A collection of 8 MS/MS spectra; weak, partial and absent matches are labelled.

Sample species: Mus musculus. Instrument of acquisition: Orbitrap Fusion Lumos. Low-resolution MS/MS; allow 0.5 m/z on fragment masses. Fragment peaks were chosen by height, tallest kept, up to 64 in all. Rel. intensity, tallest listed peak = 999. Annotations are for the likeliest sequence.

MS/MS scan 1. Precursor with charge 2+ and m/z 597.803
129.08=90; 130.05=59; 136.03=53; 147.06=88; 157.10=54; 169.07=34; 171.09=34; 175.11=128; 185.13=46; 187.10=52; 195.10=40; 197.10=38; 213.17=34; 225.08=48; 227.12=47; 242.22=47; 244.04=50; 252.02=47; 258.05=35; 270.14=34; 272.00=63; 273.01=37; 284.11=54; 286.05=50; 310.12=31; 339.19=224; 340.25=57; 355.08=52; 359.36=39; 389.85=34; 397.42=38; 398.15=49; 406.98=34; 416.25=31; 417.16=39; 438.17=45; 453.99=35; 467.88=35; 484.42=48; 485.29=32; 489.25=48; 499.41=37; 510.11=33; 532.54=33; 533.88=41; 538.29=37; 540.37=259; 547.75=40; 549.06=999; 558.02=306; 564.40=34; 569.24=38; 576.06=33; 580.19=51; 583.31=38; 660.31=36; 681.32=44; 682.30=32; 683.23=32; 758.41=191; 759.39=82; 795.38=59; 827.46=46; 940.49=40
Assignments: 175.11 is y1, 416.25 is y3, 758.41 is y7, 270.14 is b2, 157.10 is y1-H2O, 827.46 is y8-H3PO4, 940.49 is y9-H3PO4, 339.19 is b3-H3PO4, 681.32 is b7-H3PO4, 129.08 is a1, 242.22 is a2, 549.06 is parent-H3PO4^2+, 759.39 is y7 M+1
Peptide: RIS(ph)PASSLQR
Certainty: 0.70
Runners-up: RISPASS(ph)LQR (prob. 0.25)
The peaks do not settle the modification site.
Neutral mass: 1193.591 Da

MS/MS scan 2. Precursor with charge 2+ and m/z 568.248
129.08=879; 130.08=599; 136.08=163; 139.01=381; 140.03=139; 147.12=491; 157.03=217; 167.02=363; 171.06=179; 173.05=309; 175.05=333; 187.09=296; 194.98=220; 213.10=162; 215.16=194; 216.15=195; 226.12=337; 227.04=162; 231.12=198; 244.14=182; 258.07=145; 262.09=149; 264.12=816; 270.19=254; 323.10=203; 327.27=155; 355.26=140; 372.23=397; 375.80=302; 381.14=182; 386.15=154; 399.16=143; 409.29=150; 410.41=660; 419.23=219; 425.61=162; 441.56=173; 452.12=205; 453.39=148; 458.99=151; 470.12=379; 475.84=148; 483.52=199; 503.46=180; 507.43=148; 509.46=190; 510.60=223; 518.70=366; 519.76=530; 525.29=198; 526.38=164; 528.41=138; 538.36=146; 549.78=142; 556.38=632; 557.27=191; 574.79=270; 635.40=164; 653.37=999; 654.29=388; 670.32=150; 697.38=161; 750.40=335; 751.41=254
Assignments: 147.12 is y1, 372.23 is y3, 556.38 is y5, 653.37 is y6, 327.27 is y6^2+, 750.40 is y7, 375.80 is y7^2+, 419.23 is y8^2+, 386.15 is b3, 129.08 is y1-H2O, 635.40 is y6-H2O, 519.76 is parent-H3PO4^2+, 557.27 is y5 M+1, 654.29 is y6 M+1
Peptide: MS(ph)SPPPSPQK
Certainty: 0.50
Runners-up: MSS(ph)PPPSPQK (prob. 0.50)
The peaks do not settle the modification site.
Neutral mass: 1134.481 Da

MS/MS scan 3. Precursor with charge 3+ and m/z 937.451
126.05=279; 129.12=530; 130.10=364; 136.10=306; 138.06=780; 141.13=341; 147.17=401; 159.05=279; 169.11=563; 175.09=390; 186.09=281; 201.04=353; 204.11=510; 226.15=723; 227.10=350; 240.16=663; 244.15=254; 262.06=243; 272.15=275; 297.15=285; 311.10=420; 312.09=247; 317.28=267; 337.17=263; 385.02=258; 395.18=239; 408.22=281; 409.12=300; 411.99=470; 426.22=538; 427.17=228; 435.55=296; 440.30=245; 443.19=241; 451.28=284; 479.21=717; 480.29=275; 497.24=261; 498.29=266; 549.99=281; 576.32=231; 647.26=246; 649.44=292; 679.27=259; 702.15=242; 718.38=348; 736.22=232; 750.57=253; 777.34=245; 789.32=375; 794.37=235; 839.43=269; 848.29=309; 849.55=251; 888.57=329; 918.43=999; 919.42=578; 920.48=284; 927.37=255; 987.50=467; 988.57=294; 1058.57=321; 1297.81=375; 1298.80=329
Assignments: none made
Peptide: not identified
Neutral mass: 2809.331 Da

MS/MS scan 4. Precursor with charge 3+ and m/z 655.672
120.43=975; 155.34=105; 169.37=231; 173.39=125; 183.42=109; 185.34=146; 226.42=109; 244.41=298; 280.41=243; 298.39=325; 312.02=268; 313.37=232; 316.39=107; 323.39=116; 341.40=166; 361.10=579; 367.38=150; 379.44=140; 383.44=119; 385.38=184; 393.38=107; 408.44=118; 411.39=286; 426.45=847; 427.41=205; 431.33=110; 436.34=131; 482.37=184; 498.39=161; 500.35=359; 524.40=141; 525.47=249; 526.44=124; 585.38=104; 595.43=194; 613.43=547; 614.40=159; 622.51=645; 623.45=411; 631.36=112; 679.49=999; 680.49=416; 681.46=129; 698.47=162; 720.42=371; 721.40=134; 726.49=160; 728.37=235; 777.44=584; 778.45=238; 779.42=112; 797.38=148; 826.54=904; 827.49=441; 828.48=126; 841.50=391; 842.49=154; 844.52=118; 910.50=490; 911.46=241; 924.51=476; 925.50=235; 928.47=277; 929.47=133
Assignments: 244.41 is y2, 524.40 is y4, 720.42 is y6, 361.10 is y6^2+, 777.44 is y7, 924.51 is y8, 298.39 is b3, 498.39 is b5, 613.43 is b6, 726.49 is b7, 841.50 is b8, 928.47 is b9, 313.37 is y3-H3PO4, 426.45 is y4-H3PO4, 525.47 is y5-H3PO4, 622.51 is y6-H3PO4, 679.49 is y7-H3PO4, 826.54 is y8-H3PO4, 393.38 is b4-H2O or y3-H2O, 411.39 is b4 or y3, 120.43 is imm. F, 427.41 is y4-H3PO4 M+1, 614.40 is b6 M+1, 680.49 is y7-H3PO4 M+1, 721.40 is y6 M+1, 778.45 is y7 M+1, 827.49 is y8-H3PO4 M+1, 842.49 is b8 M+1, 925.50 is y8 M+1, 929.47 is b9 M+1
Peptide: LPSISDLDSIFGPVLS(ph)PK
Certainty: 0.99
Neutral mass: 1963.994 Da
Order not shown by the fragments: L1-S3, I4-S5, P13-V14, L15-S16, P17-K18

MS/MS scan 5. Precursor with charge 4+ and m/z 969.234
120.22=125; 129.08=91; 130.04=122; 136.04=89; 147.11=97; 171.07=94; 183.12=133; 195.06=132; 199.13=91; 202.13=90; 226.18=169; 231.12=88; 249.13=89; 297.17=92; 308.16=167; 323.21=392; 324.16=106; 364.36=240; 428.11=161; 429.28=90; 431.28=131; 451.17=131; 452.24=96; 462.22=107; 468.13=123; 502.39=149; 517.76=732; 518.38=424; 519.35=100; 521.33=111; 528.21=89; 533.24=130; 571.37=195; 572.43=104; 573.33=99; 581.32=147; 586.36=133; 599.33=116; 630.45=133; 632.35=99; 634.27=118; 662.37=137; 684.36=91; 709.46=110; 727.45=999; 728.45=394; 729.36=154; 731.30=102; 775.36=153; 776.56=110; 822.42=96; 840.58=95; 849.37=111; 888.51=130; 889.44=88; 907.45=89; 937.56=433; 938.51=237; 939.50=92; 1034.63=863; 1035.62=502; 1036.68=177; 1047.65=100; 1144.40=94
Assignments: none made
Peptide: no confident match
Neutral mass: 3872.907 Da

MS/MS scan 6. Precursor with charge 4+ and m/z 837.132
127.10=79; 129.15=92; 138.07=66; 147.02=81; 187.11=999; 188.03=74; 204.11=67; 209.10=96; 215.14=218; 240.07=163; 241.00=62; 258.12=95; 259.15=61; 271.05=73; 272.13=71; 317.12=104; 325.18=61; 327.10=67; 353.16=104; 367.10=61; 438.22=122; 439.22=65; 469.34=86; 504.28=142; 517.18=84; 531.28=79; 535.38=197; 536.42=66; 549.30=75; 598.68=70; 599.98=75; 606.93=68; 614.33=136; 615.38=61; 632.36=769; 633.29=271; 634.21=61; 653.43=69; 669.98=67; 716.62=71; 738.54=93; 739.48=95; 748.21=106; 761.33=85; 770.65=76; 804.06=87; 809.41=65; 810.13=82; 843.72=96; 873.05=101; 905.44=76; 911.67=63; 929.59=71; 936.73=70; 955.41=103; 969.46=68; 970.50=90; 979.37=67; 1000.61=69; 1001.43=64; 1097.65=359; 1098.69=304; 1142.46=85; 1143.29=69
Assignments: none made
Peptide: no reliable match
Neutral mass: 3344.499 Da

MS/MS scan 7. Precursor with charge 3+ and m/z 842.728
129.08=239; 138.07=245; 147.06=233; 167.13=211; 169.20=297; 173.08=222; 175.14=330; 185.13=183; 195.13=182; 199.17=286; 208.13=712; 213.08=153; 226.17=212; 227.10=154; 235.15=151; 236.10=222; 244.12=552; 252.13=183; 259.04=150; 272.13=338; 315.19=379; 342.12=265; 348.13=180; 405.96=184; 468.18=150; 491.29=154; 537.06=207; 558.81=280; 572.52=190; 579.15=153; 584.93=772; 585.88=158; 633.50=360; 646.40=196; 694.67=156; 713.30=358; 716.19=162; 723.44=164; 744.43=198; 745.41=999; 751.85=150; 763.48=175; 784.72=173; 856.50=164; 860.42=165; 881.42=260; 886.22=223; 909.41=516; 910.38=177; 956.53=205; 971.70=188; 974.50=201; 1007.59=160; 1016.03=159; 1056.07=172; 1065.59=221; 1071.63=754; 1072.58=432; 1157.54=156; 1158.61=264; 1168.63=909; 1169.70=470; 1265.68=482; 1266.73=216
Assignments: none made
Peptide: none found
Neutral mass: 2525.162 Da

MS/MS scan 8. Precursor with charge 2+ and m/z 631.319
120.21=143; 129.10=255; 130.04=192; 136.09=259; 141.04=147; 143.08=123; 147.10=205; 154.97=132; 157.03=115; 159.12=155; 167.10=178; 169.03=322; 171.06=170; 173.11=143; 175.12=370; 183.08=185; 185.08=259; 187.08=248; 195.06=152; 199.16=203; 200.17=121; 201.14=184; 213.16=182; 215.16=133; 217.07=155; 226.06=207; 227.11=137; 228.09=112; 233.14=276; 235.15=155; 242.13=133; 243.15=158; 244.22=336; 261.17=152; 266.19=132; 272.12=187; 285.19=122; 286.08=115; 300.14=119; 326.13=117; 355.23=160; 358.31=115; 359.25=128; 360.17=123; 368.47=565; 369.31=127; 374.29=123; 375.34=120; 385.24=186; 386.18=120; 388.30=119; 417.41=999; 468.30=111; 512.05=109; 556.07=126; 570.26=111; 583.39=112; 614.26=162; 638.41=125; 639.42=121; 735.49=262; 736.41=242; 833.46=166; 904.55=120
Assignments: 175.12 is y1, 385.24 is y3, 833.46 is y7, 417.41 is y7^2+, 904.55 is y8, 261.17 is b2, 358.31 is b3, 638.41 is y6-H3PO4, 735.49 is y7-H3PO4, 243.15 is b2-H2O, 233.14 is a2, 368.47 is y7-H3PO4^2+ or y6^2+
Peptide: FIPAPPSS(ph)PLR
Certainty: 0.90
Runners-up: FIPAPPS(ph)SPLR (prob. 0.10)
The peaks do not settle the modification site.
Neutral mass: 1260.623 Da
Order not shown by the fragments: F1-I2, P5-S8, P9-L10